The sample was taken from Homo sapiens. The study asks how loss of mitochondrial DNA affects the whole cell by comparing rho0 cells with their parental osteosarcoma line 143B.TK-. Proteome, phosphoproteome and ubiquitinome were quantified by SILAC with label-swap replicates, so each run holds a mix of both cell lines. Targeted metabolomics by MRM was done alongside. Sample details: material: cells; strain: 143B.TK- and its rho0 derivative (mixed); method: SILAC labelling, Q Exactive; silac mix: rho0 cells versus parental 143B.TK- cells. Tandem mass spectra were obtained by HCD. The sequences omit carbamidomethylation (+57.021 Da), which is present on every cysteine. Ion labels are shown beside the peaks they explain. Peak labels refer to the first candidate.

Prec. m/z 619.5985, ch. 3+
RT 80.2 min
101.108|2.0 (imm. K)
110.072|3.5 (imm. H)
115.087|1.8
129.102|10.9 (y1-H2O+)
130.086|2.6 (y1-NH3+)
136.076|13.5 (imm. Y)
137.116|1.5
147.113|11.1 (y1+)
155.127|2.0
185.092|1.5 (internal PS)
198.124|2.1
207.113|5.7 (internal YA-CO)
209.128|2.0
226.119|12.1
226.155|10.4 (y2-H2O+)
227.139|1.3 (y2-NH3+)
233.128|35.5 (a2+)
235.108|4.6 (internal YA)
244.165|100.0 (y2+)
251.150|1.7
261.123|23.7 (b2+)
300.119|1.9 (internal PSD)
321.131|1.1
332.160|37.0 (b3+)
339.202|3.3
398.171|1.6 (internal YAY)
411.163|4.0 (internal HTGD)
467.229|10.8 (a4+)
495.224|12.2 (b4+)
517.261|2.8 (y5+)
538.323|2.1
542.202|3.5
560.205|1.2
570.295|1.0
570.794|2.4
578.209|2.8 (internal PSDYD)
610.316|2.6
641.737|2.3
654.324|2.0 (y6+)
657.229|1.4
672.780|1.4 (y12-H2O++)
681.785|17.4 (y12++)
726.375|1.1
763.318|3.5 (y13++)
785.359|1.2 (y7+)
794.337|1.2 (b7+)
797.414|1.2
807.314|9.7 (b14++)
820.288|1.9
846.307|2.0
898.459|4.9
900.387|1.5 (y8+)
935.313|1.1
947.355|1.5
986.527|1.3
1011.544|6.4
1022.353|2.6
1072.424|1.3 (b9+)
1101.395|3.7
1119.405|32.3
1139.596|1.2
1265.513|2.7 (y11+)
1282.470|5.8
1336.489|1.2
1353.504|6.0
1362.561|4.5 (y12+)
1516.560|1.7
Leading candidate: PYAYPSDYDMHTGDPK [confident]
Molecular formula: C83H113N19O28S; Calculated mass: 1855.7723 Da; Precursor error: +0.7 ppm; Share of listed intensity explained: 74%; Backbone bonds with an ion: 11 of 15; Protein match: Eukaryotic translation initiation factor 3 subunit L (EIF3L, Q9Y262); Protein positions: 16-31; Taxon: Homo sapiens; Neutral mass: 1855.774 Da